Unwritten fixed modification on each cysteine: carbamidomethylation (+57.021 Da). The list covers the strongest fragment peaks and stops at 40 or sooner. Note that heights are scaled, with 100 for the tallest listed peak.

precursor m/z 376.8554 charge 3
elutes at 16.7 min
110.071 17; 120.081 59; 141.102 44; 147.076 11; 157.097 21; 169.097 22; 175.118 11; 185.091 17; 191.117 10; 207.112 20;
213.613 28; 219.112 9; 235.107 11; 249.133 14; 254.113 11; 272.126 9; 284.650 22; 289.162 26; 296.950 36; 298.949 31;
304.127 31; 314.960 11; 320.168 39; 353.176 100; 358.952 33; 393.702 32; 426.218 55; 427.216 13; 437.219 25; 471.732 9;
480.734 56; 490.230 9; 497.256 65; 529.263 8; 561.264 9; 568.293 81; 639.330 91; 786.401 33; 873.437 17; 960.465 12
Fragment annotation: 110.071 = H immonium, 120.081 = F immonium, 141.102 = a2, 157.097 = PS-CO internal, 169.097 = b2, 175.118 = y1, 185.091 = PS internal, 191.117 = FA-CO internal, 207.112 = SF-CO internal, 213.613 = y3++, 219.112 = FA internal, 235.107 = SF internal, 249.133 = y4++, 284.650 = y5++, 289.162 = y2, 320.168 = y6++, 353.176 = y10+++, 393.702 = y7++, 426.218 = y3, 437.219 = y8++, 471.732 = y9-H2O++, 480.734 = y9++, 490.230 = b5, 497.256 = y4, 529.263 = y10++, 561.264 = b6, 568.293 = y5, 639.330 = y6, 786.401 = y7, 873.437 = y8, 960.465 = y9
Peptide candidates:
1. APSSFAAAHNR (prob. 0.99)
Modified residues: none
Calculated mass: 1127.5472 Da
Intensity explained: 84%

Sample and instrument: Acquired with HCD fragmentation. No biological sample was used; the peptides were synthesised.